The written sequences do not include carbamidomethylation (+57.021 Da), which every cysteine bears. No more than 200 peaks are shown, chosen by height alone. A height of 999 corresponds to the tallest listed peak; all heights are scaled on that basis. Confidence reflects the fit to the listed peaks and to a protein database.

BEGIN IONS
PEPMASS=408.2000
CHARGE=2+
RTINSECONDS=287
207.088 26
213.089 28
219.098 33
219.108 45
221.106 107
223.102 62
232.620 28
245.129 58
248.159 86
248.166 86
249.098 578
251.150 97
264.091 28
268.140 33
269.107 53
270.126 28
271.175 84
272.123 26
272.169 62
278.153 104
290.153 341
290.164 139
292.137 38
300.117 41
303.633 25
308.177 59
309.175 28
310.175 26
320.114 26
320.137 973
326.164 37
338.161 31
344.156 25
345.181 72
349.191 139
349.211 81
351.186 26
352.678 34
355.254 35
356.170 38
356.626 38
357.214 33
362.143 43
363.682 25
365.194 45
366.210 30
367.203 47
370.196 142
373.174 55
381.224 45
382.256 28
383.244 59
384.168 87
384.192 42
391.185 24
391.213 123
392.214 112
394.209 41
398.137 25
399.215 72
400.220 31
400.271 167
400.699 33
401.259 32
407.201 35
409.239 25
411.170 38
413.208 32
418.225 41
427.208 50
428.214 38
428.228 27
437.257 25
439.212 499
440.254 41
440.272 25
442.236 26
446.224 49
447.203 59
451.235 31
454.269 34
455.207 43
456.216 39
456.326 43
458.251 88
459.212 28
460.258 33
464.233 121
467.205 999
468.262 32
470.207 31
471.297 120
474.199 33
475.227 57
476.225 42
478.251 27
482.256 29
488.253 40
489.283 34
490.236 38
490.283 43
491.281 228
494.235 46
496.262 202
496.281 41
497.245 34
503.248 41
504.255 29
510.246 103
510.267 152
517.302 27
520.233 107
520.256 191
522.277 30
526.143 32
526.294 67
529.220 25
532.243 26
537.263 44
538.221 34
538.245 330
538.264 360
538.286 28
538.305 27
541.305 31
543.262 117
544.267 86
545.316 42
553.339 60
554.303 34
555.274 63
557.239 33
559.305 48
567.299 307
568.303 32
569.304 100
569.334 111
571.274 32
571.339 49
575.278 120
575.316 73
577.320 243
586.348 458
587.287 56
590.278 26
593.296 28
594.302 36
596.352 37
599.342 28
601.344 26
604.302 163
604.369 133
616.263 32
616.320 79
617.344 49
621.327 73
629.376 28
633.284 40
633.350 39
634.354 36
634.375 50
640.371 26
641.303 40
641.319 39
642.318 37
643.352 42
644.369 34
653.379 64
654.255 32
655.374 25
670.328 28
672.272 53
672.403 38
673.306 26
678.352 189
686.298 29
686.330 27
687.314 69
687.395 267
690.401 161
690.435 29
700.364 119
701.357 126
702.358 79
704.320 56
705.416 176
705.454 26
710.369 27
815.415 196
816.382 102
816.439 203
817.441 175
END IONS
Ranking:
1. [Gln->pyro-Glu]-QHAFAMK, probability 85%
PTMs: cyclisation to pyroglutamate on the N-terminus
Elemental formula: C37H54N10O9S
Mass error: +7.2 ppm
Explained intensity: 31%
Fragment assignments:
m/z 467.205: b4
m/z 320.137: b3
m/z 249.098: b2
m/z 439.212: a4
m/z 290.153: internal AFA
m/z 538.245: b5
m/z 567.299: y5
m/z 496.262: y4
m/z 349.191: y3
m/z 520.233: b5-18
m/z 221.106: a2
m/z 278.153: y2
m/z 510.246: a5
m/z 427.208: internal HAFA
m/z 292.137: a3
m/z 356.170: internal HAF
m/z 352.678: y6(2+)
m/z 568.303: y5+i
m/z 478.251: y4-18

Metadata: Species sampled: Adineta vaga. Recorded for this sample: material: whole animal soluble protein extract. Peptides were produced with trypsin as the protease. Instrument | timsTOF Pro.